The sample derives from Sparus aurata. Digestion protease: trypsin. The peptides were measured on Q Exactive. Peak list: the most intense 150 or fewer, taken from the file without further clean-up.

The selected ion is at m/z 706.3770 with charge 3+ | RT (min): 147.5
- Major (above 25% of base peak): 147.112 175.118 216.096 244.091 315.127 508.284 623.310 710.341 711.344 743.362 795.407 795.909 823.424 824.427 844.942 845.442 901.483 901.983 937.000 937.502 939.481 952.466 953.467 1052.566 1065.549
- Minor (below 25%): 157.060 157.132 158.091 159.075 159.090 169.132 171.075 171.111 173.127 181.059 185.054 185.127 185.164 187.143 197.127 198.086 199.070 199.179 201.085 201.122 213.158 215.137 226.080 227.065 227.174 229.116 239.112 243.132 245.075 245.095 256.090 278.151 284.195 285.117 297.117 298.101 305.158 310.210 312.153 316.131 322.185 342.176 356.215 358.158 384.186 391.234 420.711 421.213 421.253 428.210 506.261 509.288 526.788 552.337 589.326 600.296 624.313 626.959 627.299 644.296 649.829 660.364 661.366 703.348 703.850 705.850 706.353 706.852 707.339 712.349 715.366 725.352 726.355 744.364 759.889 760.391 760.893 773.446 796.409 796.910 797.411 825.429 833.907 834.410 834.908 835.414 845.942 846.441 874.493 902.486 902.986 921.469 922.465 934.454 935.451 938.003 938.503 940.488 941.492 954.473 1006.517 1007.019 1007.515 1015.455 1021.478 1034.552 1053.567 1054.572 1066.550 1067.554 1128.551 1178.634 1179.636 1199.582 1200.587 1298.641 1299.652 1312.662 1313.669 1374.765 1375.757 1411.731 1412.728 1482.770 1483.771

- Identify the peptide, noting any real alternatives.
  1. ASGSVQGGVPVLLELSDSVFR (99%)

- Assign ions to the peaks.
  710.341: y6, 952.466: y8, 823.424: y7, 508.284: y4, 743.362: b9, 939.481: b11, 711.344: y6 13C, 1065.549: y9, 216.096: b3, 824.427: y7 13C, 623.310: y5, 953.467: y8 13C, 175.118: y1, 1052.566: b12, 197.127: internal-VP, 725.352: b9-H2O, 940.488: b11 13C, 243.132: internal-LE, 215.137: internal-LE-CO, 169.132: internal-VP-CO, 1066.550: y9 13C, 1178.634: y10, 744.364: b9 13C, 201.122: internal-LS, 227.174: internal-LL, 199.179: internal-LL-CO, 1053.567: b12 13C, 509.288: y4 13C, 934.454: y8-H2O, 322.185: y2, 310.210: internal-PVL, 712.349: y6 13C2, 624.313: y5 13C, 954.473: y8 13C2, 1179.636: y10 13C, 726.355: b9-H2O 13C, 185.164: internal-VL-CO, 305.158: y2-NH3, 825.429: y7 13C2, 1054.572: b12 13C2, 941.492: b11 13C2, 935.451: y8-H2O 13C, 1034.552: b12-H2O, 921.469: b11-H2O, 213.158: internal-VL, 552.337: internal-PVLLE, 173.127: internal-LS-CO, 356.215: internal-LLE, 342.176: internal-VQGG, 421.253: y3, 158.091: y1-NH3, 285.117: b4-H2O, 159.075: b2, 198.086: b3-H2O, 384.186: b5-H2O, 922.465: b11-H2O 13C, 715.366: a9, 1067.554: y9 13C2, 644.296: b8

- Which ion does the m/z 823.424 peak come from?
  The signal at m/z 823.424 is annotated y7: the last 7 residues (LSDSVFR), charge 1+.

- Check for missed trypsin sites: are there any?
  Missed cleavages: none.

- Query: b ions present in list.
  b2, b3, b8, b9, b11 and b12.

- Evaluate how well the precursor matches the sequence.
  Calculated m/z: 706.3794; error: -3.4 ppm.